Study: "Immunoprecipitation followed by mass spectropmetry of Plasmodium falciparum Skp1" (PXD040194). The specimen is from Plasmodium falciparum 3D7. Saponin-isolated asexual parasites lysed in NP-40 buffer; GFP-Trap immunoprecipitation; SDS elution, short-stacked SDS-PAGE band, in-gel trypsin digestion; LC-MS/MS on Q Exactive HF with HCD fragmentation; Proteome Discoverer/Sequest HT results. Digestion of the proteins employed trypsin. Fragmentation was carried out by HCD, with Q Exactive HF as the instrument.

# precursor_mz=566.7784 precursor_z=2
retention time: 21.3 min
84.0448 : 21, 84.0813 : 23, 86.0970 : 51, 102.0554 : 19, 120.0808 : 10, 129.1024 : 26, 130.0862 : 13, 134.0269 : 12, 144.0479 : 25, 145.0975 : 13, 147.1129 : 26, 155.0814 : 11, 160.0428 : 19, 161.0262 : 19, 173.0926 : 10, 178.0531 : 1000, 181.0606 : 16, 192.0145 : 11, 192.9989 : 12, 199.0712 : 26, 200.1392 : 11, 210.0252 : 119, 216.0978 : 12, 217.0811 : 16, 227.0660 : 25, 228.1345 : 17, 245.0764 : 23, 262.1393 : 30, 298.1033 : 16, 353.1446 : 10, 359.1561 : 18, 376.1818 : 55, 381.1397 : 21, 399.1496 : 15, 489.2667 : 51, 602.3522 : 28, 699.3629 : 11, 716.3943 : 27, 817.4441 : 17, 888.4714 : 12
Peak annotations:
y1: 147.11
y2: 262.14
y3: 376.18
y4: 489.27
y5: 602.35
y6: 716.39
y7: 817.44
y8: 888.47
b2: 245.08
y1-H2O: 129.10
y1-NH3: 130.09
y3-NH3: 359.16
y6-NH3: 699.36
b2-H2O: 227.07
b3-H2O: 298.10
b4-H2O: 399.15
a1: 102.06
a2: 217.08
imm(E-H2O): 84.04
imm(K-NH3): 84.08
imm(L/I): 86.10
Likeliest peptide: EDATNLLNDK
Confidence in the match: very high
Competing matches: none
Elemental formula: C46H77N13O20 | Error: +1.3 ppm | Intensity explained: 28% | Cleavages seen: 8 of 9 | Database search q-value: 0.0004 | From protein: Endoplasmin, putative (PF3D7_1222300, Q8I0V4) | Residues: 249-258 | Order taken from the database: E1-D2